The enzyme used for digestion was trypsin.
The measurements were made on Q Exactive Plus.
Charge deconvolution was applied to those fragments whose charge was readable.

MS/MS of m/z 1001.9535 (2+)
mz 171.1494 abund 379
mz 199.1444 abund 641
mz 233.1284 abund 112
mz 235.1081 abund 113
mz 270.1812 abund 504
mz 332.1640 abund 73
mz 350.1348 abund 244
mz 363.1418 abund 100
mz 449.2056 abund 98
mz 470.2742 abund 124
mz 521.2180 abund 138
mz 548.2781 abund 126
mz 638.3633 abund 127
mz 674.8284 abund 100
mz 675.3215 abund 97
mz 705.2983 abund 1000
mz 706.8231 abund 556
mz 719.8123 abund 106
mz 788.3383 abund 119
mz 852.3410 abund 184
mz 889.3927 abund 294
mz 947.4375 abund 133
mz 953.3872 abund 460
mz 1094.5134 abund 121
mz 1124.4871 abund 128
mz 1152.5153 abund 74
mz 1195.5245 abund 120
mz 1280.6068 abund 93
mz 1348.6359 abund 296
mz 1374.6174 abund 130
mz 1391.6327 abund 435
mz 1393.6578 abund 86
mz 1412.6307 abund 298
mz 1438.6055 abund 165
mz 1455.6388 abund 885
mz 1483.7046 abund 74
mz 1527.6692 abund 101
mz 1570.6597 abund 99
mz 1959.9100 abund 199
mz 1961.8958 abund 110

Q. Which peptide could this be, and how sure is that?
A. VVAYDPYAK(carb)TM(ox)PSGC(cam)ER (90%)

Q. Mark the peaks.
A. 521.2180 [y4]; 705.2983 [y6]; 852.3410 [y7]; 953.3872 [y8]; 1124.4871 [y9]; 1195.5245 [y10]; 1455.6388 [y12]; 1570.6597 [y13]; 199.1444 [b2]; 270.1812 [b3]; 548.2781 [b5]; 788.3383 [y7-CH4SO]; 889.3927 [y8-CH4SO]; 1438.6055 [y12-NH3]; 719.8123 [y12-NH3^2+]; 1280.6068 [b11-H2O]; 171.1494 [a2]; 235.1081 [int(AY)]; 332.1640 [int(PYA)]; 350.1348 [int(AYD)]; 449.2056 [int(VAYD)]